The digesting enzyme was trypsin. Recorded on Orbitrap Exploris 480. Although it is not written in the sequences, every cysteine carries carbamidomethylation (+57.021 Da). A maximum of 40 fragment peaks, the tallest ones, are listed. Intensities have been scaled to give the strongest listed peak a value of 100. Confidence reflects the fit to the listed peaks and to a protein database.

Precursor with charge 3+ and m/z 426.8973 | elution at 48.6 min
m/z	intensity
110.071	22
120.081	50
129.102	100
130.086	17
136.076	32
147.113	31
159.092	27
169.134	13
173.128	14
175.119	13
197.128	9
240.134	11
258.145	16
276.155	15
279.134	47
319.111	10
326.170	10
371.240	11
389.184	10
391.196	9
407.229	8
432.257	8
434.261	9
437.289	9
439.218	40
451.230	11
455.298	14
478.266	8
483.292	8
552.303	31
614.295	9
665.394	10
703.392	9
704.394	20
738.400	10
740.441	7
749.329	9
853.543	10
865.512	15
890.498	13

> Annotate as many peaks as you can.
y1 147.113, y2 276.155, y3 439.218, y4 552.303, y7 890.498, b3 389.184, b5 614.295, y1-H2O 129.102, y1-NH3 130.086, y2-H2O 258.145, Imm-Y 136.076

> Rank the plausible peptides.
1. MKEPQIIYEK: 99%

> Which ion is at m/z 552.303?
m/z 552.303 represents y4, namely the last 4 residues (IYEK), charge 1+.

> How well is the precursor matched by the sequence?
Calculation gives m/z 426.8969, hence an error of +0.9 ppm.